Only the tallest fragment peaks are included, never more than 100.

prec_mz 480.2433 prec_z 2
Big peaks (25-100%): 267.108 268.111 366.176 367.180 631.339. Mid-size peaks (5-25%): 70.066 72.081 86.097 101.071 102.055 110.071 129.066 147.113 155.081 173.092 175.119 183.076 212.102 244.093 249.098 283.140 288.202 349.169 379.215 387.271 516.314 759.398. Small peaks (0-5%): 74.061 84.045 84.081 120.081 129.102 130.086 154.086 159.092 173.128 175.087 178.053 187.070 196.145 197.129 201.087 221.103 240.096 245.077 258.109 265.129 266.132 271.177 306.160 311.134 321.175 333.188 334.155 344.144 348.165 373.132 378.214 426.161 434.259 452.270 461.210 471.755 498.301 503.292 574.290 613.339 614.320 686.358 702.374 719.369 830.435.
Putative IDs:
#1 EAGADEVIR (confidence 0.99)
Modified residues: none; Formula: C39H66N12O16; Calculated mass: 958.4720 Da; Mass error: +0.1 ppm; Share of listed intensity explained: 31%; Bonds covered: 8 of 8; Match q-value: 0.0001; Residues the ladder does not order: none
Explained peaks: {"175.119": "y1", "288.202": "y2", "387.271": "y3", "516.314": "y4", "631.339": "y5", "702.374": "y6", "759.398": "y7", "830.435": "y8", "201.087": "b2", "258.109": "b3", "271.177": "y2-17", "498.301": "y4-18", "183.076": "b2-18", "240.096": "b3-18", "311.134": "b4-18", "426.161": "b5-18", "102.055": "a1", "173.092": "a2", "244.093": "GAD internal", "344.144": "DEV internal", "373.132": "GADE internal", "72.081": "imm. V", "84.045": "imm. E-18", "86.097": "imm. L/I"}

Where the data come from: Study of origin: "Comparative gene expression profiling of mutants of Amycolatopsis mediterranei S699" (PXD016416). Material from Amycolatopsis mediterranei S699 was analysed. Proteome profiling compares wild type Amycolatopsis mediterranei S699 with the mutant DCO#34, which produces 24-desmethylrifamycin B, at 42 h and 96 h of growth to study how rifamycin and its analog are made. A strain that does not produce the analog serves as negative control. Sample conditions: material: cells. Proteolysis was carried out with trypsin. MS/MS acquired on Q Exactive.